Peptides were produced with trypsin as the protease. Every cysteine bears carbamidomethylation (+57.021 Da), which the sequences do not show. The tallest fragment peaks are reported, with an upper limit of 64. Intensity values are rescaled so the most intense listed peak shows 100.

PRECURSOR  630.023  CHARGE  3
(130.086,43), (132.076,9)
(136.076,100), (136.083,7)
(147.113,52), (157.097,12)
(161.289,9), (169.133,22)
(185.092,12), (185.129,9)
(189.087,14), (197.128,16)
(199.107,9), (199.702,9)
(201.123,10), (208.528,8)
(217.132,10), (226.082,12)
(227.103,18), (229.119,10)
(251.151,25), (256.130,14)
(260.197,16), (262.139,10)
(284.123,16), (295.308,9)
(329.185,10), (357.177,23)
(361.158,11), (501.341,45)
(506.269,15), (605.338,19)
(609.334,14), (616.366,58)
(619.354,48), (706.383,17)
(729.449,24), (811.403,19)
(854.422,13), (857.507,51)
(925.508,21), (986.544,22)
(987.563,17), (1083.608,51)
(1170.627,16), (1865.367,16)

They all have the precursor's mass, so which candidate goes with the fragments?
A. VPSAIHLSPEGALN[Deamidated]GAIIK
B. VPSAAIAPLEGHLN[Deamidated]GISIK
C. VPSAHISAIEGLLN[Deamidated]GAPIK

VPSAIHLSPEGALN[Deamidated]GAIIK, option A.

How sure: confident
Marked peaks: {"147.11": "y1", "260.20": "y2", "501.34": "y5", "616.37": "y6", "729.45": "y7", "857.51": "y9", "986.54": "y10", "1083.61": "y11", "1170.63": "y12", "197.13": "b2", "605.34": "b6", "130.09": "y1-NH3", "169.13": "a2", "157.10": "int PS-CO", "185.09": "int PS", "185.13": "int AI", "199.11": "int PE-CO", "201.12": "int LS", "227.10": "int PE", "229.12": "int LN[Deamidated]", "251.15": "int IH", "256.13": "int PSA", "284.12": "int PEG", "357.18": "int GALN[Deamidated]", "506.27": "int PSAIH", "619.35": "int PSAIHL"}